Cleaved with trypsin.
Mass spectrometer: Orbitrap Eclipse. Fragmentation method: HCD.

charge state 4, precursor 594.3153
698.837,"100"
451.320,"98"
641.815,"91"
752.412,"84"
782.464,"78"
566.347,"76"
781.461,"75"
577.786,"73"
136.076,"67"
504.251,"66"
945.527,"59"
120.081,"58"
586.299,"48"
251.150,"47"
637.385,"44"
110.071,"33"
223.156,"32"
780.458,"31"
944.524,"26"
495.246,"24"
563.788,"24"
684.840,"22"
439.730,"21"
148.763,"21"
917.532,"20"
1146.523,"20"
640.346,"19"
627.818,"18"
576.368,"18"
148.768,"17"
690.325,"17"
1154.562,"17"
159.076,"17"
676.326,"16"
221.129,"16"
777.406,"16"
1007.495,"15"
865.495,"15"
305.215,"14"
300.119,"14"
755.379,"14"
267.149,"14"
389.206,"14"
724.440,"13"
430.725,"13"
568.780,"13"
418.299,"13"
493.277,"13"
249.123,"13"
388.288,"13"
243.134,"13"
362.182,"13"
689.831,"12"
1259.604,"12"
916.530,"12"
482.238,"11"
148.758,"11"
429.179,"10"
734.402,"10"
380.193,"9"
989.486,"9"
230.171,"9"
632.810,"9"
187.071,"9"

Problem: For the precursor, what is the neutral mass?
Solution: With 1.00728 as the proton mass, (m/z − 1.00728) × 4 = 2373.232 Da.

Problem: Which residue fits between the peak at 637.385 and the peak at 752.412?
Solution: The difference is 115.027, which corresponds to aspartate (D), residue mass 115.027.

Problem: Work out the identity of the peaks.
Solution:
y1: 451.320
y2: 566.347
y3: 637.385
y4: 752.412
y5: 865.495
b2: 251.150
b3: 380.193
b4: 493.277
b5: 640.346
b6: 777.406
b6^2: 389.206
b7^2: 439.730
b8: 1007.495
b8^2: 504.251
b9: 1154.562
b9^2: 577.786
b10^2: 641.815
b11^2: 698.837
b12^2: 755.379
y4-H2O: 734.402
b3-H2O: 362.182
b7-H2O^2: 430.725
b8-H2O: 989.486
b8-H2O^2: 495.246
b9-H2O^2: 568.780
b10-H2O^2: 632.810
b11-H2O^2: 689.831
b11-NH3^2: 690.325
a2: 223.156
int(DA-CO): 159.076
int(DA): 187.071
int(LE): 243.134
immonium H: 110.071
immonium F: 120.081
cleaved tag: 305.215

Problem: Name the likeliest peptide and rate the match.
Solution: HLEIFHTEFQNLLDADK(+304.21) (0.99)

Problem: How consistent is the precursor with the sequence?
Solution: Compared with the calculated m/z (594.3145), the error amounts to +1.3 ppm.

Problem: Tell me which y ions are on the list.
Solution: y1, y2, y3, y4 and y5.

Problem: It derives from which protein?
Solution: Cullin-1 (Cul1, Q9WTX6), residues 299 to 315.